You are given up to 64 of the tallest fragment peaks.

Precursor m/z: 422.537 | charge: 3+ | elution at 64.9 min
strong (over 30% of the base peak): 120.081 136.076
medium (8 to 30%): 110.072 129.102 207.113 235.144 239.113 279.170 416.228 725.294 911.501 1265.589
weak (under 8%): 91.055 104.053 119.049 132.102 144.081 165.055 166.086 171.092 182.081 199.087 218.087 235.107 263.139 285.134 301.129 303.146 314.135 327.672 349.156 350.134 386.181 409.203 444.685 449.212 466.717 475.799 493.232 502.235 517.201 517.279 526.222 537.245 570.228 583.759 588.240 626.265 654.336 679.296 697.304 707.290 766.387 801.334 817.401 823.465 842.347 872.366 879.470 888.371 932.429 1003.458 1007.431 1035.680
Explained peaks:
- 132.102: y1
- 279.170: y2
- 416.228: y3
- 517.279: y4
- 654.336: y5
- 327.672: y5++
- 817.401: y6
- 409.203: y6++
- 932.429: y7
- 466.717: y7++
- 1003.458: y8
- 502.235: y8++
- 263.139: b2
- 493.232: y8-H2O++
- 235.144: a2
- 1265.589: precursor
- 207.113: int. YA-CO
- 235.107: int. YA
- 239.113: int. HT
- 285.134: int. HF
- 301.129: int. YH
- 350.134: int. YAD
- 386.181: int. THF
- 517.201: int. DYHT
- 110.072: imm H
- 120.081: imm F
- 136.076: imm Y
Candidate: VYADYHTHFL
Confidence: very high, 99%
Formula: C61H80N14O16
Calculated mass: 1264.5877 Da
Cleavages seen: 8 of 9
Order not shown by the fragments: V1-Y2

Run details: The material is from Homo sapiens. Recorded for this sample: extract: MHC class I immunoprecipitated peptides. These are peptides measured without any protease digest. Instrument | orbitrap.